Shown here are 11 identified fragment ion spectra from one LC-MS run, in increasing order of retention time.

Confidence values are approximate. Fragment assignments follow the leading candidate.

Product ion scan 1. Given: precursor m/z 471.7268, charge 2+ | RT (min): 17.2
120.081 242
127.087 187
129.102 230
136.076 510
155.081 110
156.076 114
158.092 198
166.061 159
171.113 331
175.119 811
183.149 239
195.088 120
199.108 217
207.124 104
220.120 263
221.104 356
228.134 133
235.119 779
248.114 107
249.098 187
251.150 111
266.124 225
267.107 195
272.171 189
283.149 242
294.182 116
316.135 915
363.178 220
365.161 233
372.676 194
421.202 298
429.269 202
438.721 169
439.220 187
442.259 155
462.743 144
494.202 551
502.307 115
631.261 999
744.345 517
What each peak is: 175.119 = y1; 365.161 = y3; 494.202 = y4; 631.261 = y5; 316.135 = y5(2+); 744.345 = y6; 372.676 = y6(2+); 421.202 = y7(2+); 199.108 = b2; 158.092 = y1-17; 294.182 = b3-18; 171.113 = a2; 249.098 = int. HE-18; 251.150 = int. LH; 267.107 = int. HE
Call: TPLHESCR
Match probability: 0.90

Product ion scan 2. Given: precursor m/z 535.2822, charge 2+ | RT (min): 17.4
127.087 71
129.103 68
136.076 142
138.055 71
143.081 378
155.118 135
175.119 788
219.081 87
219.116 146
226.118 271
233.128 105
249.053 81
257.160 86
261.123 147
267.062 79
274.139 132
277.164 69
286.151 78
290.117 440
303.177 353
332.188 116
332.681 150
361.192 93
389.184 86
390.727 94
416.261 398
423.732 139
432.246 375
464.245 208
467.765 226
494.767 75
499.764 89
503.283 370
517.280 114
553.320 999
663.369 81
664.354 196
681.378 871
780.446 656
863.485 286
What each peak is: 175.119 = y1; 303.177 = y2; 416.261 = y3; 553.320 = y4; 277.164 = y4(2+); 681.378 = y5; 780.446 = y6; 390.727 = y6(2+); 464.245 = y7(2+); 499.764 = y8(2+); 143.081 = b2; 290.117 = b3; 389.184 = b4; 286.151 = y2-17; 664.354 = y5-17; 332.681 = y5-17(2+); 863.485 = y7-64; 432.246 = y7-64(2+); 467.765 = y8-64(2+); 226.118 = b3-64; 361.192 = a4; 503.283 = prec-64(2+); 219.081 = int. AM(ox)
Call: AAM(ox)VQHLQR
Match probability: 0.99
PTMs: oxidation on M3; Intensity explained: 81%; Backbone bonds with an ion: 8 of 8; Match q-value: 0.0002

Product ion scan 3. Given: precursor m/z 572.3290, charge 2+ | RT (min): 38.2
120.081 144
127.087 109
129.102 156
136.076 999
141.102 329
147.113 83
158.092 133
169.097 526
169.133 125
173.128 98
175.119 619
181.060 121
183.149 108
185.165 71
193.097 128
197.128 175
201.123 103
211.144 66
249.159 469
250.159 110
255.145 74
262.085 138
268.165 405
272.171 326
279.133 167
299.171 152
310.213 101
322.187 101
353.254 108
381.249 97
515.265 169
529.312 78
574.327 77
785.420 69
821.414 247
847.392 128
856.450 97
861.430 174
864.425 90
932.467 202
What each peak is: 175.119 = y1; 201.123 = b2; 785.420 = b7; 856.450 = b8; 158.092 = y1-17; 173.128 = a2
Call: VTRDELAALR
Match probability: 0.90
PTMs: none; Intensity explained: 15%; Backbone bonds with an ion: 4 of 9; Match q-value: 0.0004

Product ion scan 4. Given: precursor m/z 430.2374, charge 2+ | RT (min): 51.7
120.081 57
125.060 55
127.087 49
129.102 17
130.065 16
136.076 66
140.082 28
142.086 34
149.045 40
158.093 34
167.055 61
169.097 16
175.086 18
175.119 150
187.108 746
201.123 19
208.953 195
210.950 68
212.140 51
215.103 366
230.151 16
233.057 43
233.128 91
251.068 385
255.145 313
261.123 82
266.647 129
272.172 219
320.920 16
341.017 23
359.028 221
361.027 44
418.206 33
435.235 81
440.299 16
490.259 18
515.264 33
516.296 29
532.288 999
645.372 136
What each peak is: 175.119 = y1; 272.172 = y2; 435.235 = y3; 532.288 = y4; 266.647 = y4(2+); 645.372 = y5; 215.103 = b2; 158.093 = y1-17; 255.145 = y2-17; 418.206 = y3-17; 515.264 = y4-17; 187.108 = a2; 233.128 = int. PY-28; 261.123 = int. PY; 136.076 = immonium Y
Call: DVIPYPR
Match probability: 0.99
PTMs: none; Intensity explained: 69%; Backbone bonds with an ion: 5 of 6; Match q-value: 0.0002

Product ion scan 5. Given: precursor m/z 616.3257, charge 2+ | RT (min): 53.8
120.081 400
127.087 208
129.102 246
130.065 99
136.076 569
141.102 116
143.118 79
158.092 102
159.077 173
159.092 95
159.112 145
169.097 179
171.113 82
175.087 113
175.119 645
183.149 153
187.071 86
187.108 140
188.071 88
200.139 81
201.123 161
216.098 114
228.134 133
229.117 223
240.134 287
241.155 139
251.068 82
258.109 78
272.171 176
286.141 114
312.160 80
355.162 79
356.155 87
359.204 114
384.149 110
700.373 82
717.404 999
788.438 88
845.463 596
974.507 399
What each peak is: 175.119 = y1; 717.404 = y6; 359.204 = y6(2+); 788.438 = y7; 845.463 = y8; 974.507 = y9; 159.077 = b2; 158.092 = y1-17; 700.373 = y6-17; 240.134 = b3-18; 141.102 = int. AP-28; 159.112 = int. SV-28; 169.097 = int. AP; 187.071 = int. EG; 187.108 = int. SV; 200.139 = int. NI-28; 201.123 = int. VE-28; 228.134 = int. NI; 229.117 = int. VE; 258.109 = int. EGA; 286.141 = int. VEG; 355.162 = int. EGAP; 120.081 = immonium F
Call: ASVEGAPAFNIR
Match probability: 0.99
PTMs: none; Intensity explained: 68%; Backbone bonds with an ion: 6 of 11; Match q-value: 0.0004

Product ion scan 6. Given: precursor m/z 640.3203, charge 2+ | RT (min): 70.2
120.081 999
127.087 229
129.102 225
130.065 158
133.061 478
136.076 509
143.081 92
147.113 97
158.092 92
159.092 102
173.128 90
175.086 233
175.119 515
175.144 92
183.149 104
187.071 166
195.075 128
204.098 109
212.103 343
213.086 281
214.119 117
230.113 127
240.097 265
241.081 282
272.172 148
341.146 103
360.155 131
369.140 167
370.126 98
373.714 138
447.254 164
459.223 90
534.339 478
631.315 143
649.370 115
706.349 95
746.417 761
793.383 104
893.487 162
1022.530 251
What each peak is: 175.119 = y1; 534.339 = y4; 649.370 = y5; 746.417 = y6; 373.714 = y6(2+); 893.487 = y7; 1022.530 = y8; 158.092 = y1-17; 240.097 = b2-18; 241.081 = b2-17; 369.140 = b3-18; 370.126 = b3-17; 230.113 = a2; 631.315 = prec-18(2+); 213.086 = int. PD; 360.155 = int. FPD; 459.223 = int. PDFV; 120.081 = immonium F
Call: QEEFPDFVIR
Match probability: 0.99
PTMs: none; Intensity explained: 57%; Backbone bonds with an ion: 6 of 9; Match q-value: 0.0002

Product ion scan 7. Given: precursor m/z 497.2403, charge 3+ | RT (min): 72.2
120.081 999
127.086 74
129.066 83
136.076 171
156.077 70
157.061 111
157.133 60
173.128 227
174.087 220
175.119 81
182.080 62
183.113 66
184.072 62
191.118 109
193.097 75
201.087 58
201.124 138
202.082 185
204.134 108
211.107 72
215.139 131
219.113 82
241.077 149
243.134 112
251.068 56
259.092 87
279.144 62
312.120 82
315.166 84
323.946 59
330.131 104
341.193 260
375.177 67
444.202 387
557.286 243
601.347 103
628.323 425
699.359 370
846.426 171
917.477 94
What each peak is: 204.134 = y2; 341.193 = y3; 557.286 = y5; 279.144 = y5(2+); 628.323 = y6; 699.359 = y7; 846.426 = y8; 202.082 = b2; 315.166 = b3; 184.072 = b2-18; 174.087 = a2; 173.128 = int. SL-28; 183.113 = int. SL-18; 191.118 = int. AF-28; 201.087 = int. EA; 201.124 = int. SL; 215.139 = int. LE-28; 219.113 = int. AF; 241.077 = int. CH; 243.134 = int. LE; 259.092 = int. EE; 312.120 = int. EEA-18; 330.131 = int. EEA; 120.081 = immonium F
Call: NSLEEAFAAICHGK
Match probability: 0.90

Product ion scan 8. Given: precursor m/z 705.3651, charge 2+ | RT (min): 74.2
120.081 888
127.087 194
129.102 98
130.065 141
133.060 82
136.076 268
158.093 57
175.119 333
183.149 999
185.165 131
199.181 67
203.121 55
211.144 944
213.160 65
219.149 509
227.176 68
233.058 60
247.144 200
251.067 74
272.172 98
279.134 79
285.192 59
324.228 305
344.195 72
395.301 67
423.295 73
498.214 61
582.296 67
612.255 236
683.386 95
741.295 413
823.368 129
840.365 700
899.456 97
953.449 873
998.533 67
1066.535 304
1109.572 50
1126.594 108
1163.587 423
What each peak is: 175.119 = y1; 498.214 = y4; 612.255 = y5; 741.295 = y6; 840.365 = y7; 953.449 = y8; 1066.535 = y9; 1163.587 = y10; 582.296 = y10(2+); 247.144 = b2; 344.195 = b3; 158.093 = y1-17; 219.149 = a2; 183.149 = int. PL-28; 185.165 = int. LV-28; 199.181 = int. LL-28; 211.144 = int. PL; 213.160 = int. LV; 227.176 = int. LL; 324.228 = int. PLL; 423.295 = int. PLLV; 120.081 = immonium F; 136.076 = immonium Y
Call: VFPLLVENCGYR
Match probability: 0.90

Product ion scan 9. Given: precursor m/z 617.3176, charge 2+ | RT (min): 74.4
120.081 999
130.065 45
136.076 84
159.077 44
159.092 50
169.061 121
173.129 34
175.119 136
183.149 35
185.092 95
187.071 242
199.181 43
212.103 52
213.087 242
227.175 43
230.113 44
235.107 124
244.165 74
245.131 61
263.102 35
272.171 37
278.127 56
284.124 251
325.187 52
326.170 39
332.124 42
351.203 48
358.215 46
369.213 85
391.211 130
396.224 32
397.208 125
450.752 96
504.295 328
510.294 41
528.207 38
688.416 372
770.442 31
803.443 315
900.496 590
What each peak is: 175.119 = y1; 278.127 = y2; 391.211 = y3; 504.295 = y4; 688.416 = y6; 803.443 = y7; 900.496 = y8; 450.752 = y8(2+); 187.071 = b2; 169.061 = b2-18; 528.207 = b5-18; 159.077 = a2; 185.092 = int. PD-28; 199.181 = int. II-28; 213.087 = int. PD; 227.175 = int. II; 284.124 = int. PDA; 397.208 = int. PDAI; 510.294 = int. PDAII; 120.081 = immonium F
Call: EGFPDAIIICR
Match probability: 0.90

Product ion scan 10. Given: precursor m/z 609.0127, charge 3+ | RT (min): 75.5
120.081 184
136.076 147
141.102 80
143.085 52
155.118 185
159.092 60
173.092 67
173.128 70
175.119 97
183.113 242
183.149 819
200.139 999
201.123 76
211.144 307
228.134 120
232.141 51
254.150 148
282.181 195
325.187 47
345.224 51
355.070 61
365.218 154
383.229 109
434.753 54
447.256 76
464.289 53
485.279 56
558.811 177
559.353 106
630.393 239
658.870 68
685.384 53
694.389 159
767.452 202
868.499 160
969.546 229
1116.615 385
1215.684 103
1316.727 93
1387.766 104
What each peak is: 175.119 = y1; 232.141 = y2; 345.224 = y3; 559.353 = y5; 630.393 = y6; 767.452 = y7; 868.499 = y8; 434.753 = y8(2+); 969.546 = y9; 485.279 = y9(2+); 1116.615 = y10; 558.811 = y10(2+); 1215.684 = y11; 1316.727 = y12; 658.870 = y12(2+); 1387.766 = y13; 694.389 = y13(2+); 228.134 = b2; 325.187 = b3; 685.384 = y13-18(2+); 200.139 = a2; 173.092 = int. AT; 173.128 = int. TV-28; 183.113 = int. TV-18; 183.149 = int. LP-28; 201.123 = int. TV; 211.144 = int. LP; 282.181 = int. PIA; 383.229 = int. PIAT; 120.081 = immonium F
Call: NLPIATVFTTHATLLGR
Match probability: 0.90
PTMs: none; Intensity explained: 85%; Backbone bonds with an ion: 14 of 16; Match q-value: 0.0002

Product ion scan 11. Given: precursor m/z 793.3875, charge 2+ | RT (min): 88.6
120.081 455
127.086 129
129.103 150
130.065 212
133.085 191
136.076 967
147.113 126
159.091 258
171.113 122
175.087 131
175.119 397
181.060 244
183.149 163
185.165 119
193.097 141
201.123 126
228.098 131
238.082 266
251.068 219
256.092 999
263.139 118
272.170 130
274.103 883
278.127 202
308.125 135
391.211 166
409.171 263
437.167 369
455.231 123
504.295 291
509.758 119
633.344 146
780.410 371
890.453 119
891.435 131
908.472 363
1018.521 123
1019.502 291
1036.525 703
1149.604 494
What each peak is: 175.119 = y1; 278.127 = y2; 391.211 = y3; 504.295 = y4; 633.344 = y5; 780.410 = y6; 908.472 = y7; 1036.525 = y8; 1149.604 = y9; 274.103 = b3; 437.167 = b4; 890.453 = y7-18; 891.435 = y7-17; 1018.521 = y8-18; 1019.502 = y8-17; 509.758 = y8-18(2+); 256.092 = b3-18; 409.171 = a4; 308.125 = int. SGY; 120.081 = immonium F; 136.076 = immonium Y
Call: [+42.0106]-SSGYIQQFELLCR
Match probability: 0.90

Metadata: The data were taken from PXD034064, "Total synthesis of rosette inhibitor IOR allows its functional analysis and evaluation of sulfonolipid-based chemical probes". Proteolytic enzyme: trypsin.